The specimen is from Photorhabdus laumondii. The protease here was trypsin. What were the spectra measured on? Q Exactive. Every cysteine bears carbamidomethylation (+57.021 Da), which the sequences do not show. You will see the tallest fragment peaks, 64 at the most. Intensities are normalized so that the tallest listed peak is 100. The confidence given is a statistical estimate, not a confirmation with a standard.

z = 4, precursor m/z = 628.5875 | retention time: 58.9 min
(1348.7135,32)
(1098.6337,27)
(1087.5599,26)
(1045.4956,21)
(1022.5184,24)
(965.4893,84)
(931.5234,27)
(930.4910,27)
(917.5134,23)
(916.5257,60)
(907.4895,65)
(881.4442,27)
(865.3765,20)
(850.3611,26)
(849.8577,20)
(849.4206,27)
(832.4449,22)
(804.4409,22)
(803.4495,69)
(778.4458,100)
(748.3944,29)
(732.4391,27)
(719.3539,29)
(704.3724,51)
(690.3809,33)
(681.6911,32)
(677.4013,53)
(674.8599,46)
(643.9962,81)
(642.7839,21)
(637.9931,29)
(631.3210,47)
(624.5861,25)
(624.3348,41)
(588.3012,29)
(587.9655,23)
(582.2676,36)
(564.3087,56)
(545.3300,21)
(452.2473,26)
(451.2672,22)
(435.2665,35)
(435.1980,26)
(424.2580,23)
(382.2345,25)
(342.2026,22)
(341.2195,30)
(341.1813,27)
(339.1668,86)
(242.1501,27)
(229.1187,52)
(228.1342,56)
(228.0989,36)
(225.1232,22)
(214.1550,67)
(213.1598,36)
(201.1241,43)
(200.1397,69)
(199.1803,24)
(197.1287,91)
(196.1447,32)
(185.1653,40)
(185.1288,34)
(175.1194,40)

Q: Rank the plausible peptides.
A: QINLLPAHEFPTDKETIELFR [firm, 99%]

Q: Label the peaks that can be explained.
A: 175.1194 (y_1), 200.1397 (internal IN-CO), 214.1550 (a_2), 225.1232 (b_2-NH3), 228.1342 (internal IN), 242.1501 (b_2), 339.1668 (b_3-NH3), 341.2195 (internal INL), 435.1980 (internal PAHE), 451.2672 (b_4-H2O), 452.2473 (b_4-NH3), 582.2676 (internal PAHEF), 587.9655 (y_14 3+), 588.3012 (y_14 3+ M+1), 624.3348 (p-NH3 4+), 624.5861 (p-NH3 4+ M+1), 643.9962 (y_16 3+), 674.8599 (y_11 2+), 677.4013 (y_5), 681.6911 (y_17 3+), 732.4391 (b_7-H2O), 748.3944 (y_12 2+), 778.4458 (y_6), 881.4442 (y_14 2+), 907.4895 (y_7), 965.4893 (y_16 2+), 1348.7135 (y_11)

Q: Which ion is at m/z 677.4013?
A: m/z 677.4013 is labelled y_5, which refers to the last 5 residues (IELFR), charge 1+.

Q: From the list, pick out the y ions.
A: y1, y5, y6, y7, y11, y12, y14, y16 and y17.